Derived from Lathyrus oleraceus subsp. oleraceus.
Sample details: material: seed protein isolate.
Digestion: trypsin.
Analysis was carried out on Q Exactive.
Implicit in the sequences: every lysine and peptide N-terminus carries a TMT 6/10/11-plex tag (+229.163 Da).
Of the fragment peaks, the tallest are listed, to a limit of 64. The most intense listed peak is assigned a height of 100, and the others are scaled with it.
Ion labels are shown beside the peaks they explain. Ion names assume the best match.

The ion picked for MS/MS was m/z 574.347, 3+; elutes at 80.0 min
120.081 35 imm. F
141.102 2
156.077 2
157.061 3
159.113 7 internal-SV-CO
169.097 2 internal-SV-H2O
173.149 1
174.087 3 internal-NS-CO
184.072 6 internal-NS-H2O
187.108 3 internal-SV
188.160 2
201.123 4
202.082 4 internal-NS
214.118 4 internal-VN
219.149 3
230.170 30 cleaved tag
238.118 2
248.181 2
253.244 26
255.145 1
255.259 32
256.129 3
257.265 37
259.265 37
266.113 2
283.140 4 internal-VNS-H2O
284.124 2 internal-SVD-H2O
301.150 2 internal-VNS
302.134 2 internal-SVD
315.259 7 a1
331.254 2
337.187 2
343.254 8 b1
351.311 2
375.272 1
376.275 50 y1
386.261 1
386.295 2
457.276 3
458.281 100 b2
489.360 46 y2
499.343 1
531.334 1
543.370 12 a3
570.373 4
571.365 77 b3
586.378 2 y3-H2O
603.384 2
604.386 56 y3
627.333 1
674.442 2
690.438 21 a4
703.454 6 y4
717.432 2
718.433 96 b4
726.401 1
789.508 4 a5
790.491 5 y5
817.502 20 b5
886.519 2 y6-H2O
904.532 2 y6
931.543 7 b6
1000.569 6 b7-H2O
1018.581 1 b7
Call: LDLFVNSVDLK
Match confidence: tentative, 50%
Lower-ranked matches: LDIFVNSVDIK (tentative, 50%)
The sequence fits with Ile and with Leu.
Measured neutral mass: 1720.019 Da